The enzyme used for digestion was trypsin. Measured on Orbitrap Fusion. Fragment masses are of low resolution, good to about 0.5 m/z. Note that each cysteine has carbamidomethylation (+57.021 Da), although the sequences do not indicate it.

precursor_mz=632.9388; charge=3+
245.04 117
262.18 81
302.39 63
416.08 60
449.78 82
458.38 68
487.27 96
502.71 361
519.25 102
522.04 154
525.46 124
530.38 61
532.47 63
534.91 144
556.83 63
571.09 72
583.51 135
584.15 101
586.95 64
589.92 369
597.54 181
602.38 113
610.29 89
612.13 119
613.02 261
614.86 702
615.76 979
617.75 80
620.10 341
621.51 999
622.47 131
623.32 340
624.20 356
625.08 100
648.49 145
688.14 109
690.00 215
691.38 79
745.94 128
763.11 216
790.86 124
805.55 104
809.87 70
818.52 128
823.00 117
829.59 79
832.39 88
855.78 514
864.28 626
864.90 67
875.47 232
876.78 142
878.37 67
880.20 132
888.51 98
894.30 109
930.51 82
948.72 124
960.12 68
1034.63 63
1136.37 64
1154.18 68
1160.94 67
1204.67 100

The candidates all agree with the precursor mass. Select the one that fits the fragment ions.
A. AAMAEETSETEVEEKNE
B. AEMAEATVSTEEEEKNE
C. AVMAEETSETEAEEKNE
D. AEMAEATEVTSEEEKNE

C. Count the b and y ions that match: 8 for A, 7 for B, 11 for C and 8 for D.

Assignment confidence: 99%
Peak assignments: y2 = 262.18, y4 = 519.25, y5 = 648.49, y10²⁺ = 583.51, y13²⁺ = 763.11, y15²⁺ = 864.28, b3 = 302.39, b5 = 502.71, b9 = 948.72, b10²⁺ = 525.46, b11²⁺ = 589.92, b15²⁺ = 818.52, b16²⁺ = 875.47